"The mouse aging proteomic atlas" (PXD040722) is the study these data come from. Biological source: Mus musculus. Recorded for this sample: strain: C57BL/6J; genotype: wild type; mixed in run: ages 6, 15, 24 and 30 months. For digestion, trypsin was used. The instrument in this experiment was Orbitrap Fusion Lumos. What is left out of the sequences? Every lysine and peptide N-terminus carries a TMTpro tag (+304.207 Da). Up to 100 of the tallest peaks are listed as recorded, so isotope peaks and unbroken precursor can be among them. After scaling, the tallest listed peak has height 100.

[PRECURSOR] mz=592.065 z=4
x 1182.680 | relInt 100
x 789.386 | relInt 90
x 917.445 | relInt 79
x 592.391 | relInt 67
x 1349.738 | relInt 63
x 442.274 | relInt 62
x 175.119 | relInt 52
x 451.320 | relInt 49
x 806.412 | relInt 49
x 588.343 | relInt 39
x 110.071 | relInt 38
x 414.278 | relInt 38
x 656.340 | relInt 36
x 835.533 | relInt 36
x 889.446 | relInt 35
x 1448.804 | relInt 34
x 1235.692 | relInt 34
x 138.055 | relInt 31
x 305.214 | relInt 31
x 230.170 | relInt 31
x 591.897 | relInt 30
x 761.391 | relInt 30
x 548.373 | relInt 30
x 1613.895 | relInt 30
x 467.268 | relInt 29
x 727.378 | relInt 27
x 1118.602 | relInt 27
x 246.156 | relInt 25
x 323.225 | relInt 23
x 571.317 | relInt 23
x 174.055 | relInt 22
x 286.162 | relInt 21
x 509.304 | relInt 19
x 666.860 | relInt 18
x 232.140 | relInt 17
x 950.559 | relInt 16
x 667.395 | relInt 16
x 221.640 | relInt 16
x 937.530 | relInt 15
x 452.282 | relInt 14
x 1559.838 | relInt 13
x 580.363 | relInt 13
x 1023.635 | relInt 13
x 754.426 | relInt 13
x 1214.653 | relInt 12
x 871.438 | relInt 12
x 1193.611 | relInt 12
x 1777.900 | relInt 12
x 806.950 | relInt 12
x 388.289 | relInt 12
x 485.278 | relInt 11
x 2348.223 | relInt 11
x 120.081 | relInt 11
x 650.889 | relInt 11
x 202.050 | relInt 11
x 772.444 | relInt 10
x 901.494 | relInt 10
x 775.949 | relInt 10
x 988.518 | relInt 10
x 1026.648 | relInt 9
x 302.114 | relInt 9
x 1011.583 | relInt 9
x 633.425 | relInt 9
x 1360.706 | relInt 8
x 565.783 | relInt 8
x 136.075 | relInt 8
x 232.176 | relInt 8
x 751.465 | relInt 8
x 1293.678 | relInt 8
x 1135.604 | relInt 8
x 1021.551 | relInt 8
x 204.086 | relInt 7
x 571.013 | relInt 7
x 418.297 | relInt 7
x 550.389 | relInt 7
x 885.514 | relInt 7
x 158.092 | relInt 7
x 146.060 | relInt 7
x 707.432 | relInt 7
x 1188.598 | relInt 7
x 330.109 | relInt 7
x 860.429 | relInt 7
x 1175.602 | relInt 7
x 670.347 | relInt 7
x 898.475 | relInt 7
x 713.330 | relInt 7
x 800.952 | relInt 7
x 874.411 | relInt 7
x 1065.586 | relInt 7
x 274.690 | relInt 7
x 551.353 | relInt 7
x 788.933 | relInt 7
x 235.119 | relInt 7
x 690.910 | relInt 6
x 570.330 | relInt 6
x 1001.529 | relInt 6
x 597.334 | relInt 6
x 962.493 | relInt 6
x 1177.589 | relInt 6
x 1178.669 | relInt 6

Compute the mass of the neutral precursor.
With 1.00728 as the proton mass, (m/z − 1.00728) × 4 = 2364.231 Da.

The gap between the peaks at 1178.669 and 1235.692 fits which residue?
With a residue mass of 57.021, glycine (G) matches the gap of 57.023.

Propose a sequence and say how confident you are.
HEW[+31.9898]QVNGLDDIKDR (fairly high)

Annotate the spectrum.
175.119 is y1, 835.533 is y4, 950.559 is y5, 1065.586 is y6, 1178.669 is y7, 1235.692 is y8, 1349.738 is y9, 1448.804 is y10, 788.933 is y11^2+, 962.493 is y13^2+, 442.274 is b1, 221.640 is b1^2+, 571.317 is b2, 286.162 is b2^2+, 789.386 is b3, 917.445 is b4, 565.783 is b6^2+, 158.092 is y1-NH3, 467.268 is y5-NH3^2+, 666.860 is y9-NH3^2+, 1559.838 is y11-NH3, 1777.900 is y12-NH3, 414.278 is a1, 761.391 is a3, 889.446 is a4, 110.071 is imm. H, 305.214 is tag ion